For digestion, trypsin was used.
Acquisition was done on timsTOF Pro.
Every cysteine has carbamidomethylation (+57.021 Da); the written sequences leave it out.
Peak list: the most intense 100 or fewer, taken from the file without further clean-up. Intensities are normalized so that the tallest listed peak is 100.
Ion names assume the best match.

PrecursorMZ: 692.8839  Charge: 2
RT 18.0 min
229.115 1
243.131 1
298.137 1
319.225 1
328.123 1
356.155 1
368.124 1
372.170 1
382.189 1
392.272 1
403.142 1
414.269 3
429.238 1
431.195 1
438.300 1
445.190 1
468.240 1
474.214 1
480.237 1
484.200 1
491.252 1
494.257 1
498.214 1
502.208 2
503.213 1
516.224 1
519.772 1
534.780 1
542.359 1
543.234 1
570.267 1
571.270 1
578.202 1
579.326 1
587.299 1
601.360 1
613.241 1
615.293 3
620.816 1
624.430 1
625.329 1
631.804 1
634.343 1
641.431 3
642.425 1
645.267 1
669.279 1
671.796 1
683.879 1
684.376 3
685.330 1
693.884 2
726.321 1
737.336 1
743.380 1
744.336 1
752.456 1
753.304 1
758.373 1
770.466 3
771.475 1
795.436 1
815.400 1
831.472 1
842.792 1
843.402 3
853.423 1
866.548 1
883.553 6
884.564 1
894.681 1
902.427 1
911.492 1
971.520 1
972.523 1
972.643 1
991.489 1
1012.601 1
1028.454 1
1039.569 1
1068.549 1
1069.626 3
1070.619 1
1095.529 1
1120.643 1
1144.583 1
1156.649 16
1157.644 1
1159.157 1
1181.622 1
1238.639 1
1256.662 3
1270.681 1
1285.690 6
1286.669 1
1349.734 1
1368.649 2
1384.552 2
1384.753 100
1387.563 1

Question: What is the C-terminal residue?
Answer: Residue: lysine (K).

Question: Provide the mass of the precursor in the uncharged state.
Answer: From (m/z − 1.00728) × 2 we get 1383.753 Da.

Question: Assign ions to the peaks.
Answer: 414.269 is y(4), 542.359 is y(5) +K, 641.431 is y(6) +V, 770.466 is y(7) +E, 883.553 is y(8) +L, 1012.601 is y(9) +E, 1069.626 is y(10) +G, 1156.649 is y(11) +S, 1285.690 is y(12) +E, 229.115 is b(2) +VE, 502.208 is b(5) +SGE, 615.293 is b(6) +L, 744.336 is b(7) +E, 843.402 is b(8) +V, 1068.549 is b(10) +KP, 534.780 is b(10)^2+, 1181.622 is b(11) +L, 1238.639 is b(12) +G, 752.456 is y(7)-18, 634.343 is y(12)-18^2+, 298.137 is b(3)-18, 484.200 is b(5)-18, 726.321 is b(7)-18, 474.214 is a(5), 587.299 is a(6), 683.879 is parent-18^2+, 684.376 is parent-17^2+, 1384.753 is parent, 403.142 is internal ESGE, 503.213 is b(5) 13C, 771.475 is y(7) 13C, 884.564 is y(8) 13C, 1157.644 is y(11) 13C

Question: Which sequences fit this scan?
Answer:
* VESGELEVKPLGK 99%

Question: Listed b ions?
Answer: b2, b5, b6, b7, b8, b10, b11 and b12.

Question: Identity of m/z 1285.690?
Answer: The peak at m/z 1285.690 is assigned to y(12), which represents the last 12 residues (ESGELEVKPLGK), charge 1+.